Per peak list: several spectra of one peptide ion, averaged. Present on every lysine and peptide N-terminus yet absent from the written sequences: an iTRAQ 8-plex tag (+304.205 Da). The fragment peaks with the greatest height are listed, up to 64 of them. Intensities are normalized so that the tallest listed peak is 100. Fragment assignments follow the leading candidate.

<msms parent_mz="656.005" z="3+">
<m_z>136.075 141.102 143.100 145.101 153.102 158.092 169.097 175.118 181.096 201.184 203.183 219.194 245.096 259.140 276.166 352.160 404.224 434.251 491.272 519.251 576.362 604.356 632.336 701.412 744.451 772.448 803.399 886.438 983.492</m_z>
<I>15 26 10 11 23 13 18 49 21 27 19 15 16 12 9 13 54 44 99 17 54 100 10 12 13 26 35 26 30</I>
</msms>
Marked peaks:
141.102: internal PA-CO
158.092: y1-NH3
169.097: internal PA
175.118: y1
245.096: internal PM[Oxidation]
259.140: y2-NH3
276.166: y2
404.224: y3
434.251: b1
491.272: b2
519.251: y4
576.362: a3
604.356: b3
632.336: y5
701.412: b4
744.451: a5
772.448: b5
803.399: y7
886.438: y8-CH4SO
983.492: parent^2
Match: EGLPAFPM[Oxidation]GNIDQTR
Chance of being right: 0.99
Runners-up: n/a
PTMs: oxidation on M8 | Molecular formula: C78[13C]7H136N23[15N]O27S | Intensity explained: 81% | Backbone bonds with an ion: 11 of 14 | Taxon: Arabidopsis thaliana

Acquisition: Source organism: Arabidopsis thaliana. Fragmentation: HCD.